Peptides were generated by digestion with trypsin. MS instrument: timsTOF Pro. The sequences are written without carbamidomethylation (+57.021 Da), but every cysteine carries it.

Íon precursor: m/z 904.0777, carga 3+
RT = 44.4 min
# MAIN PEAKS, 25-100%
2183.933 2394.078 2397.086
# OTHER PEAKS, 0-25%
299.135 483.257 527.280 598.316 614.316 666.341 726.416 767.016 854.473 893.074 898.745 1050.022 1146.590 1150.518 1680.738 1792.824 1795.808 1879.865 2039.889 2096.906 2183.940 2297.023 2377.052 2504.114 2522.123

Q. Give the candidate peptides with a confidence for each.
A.
* TSQPISGCSDCVSWYQQKPGEAPK	very strong, 99%

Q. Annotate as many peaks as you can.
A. 299.14 is b3-H2O | 483.26 is y5-H2O | 527.28 is b5 | 598.32 is y6 | 614.32 is b6 | 666.34 is y11++ | 726.42 is y7 | 854.47 is y8 | 1792.82 is y15 | 1879.87 is y16 | 2039.89 is y17 | 2096.91 is y18 | 2183.94 is y19 | 2297.02 is y20 | 2377.05 is y21-NH3 | 2394.08 is y21 | 2504.11 is y22-H2O | 2522.12 is y22

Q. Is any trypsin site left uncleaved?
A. Zero.